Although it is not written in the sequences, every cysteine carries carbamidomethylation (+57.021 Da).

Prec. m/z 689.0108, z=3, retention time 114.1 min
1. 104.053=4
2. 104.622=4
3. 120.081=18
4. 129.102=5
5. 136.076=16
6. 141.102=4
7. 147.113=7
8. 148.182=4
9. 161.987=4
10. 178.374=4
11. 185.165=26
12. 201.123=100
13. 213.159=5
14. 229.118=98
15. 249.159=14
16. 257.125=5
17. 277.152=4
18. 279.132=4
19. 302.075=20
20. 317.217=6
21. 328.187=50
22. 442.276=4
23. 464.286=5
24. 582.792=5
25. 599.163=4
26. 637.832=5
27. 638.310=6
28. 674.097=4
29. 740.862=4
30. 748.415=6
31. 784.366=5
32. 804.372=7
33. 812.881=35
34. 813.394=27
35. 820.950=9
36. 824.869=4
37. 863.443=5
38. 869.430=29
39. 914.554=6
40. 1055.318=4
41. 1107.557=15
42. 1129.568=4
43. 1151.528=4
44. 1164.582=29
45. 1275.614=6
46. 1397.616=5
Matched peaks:
y1 +K	147.11
y3 +GL	317.22
y4 +F	464.29
y6 +HF	748.42
y7 +D	863.44
y9 +PF	1107.56
y10 +G	1164.58
y10(2+)	582.79
y13(2+) +GMQ	740.86
y14(2+) +S	784.37
y15(2+) +G	812.88
y16(2+) +I	869.43
b2 +DI	229.12
b3 +V	328.19
y1-18	129.10
y11-17	1275.61
y11-17(2+)	638.31
y15-17(2+)	804.37
a2	201.12
IV-28 internal	185.17
IV internal	213.16
immonium M	104.05
immonium F	120.08
Plausible peptides:
* DIVIGSGMQGPFDHFFGLK [confident, 99%]
Mods: none | Elemental formula: C96H141N23O26S | Calculated monoisotopic mass: 2064.0139 Da | Error: -1.6 ppm | Intensity explained: 75% | Bond coverage: 12 of 18 | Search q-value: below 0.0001

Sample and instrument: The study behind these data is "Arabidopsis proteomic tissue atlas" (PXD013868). The biological material was derived from Arabidopsis thaliana. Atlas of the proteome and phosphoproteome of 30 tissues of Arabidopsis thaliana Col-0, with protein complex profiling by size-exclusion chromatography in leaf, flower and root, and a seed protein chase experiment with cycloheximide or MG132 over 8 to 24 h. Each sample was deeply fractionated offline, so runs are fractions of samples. Digestion of the proteins employed trypsin. Which instrument and fragmentation? Q Exactive HF and HCD.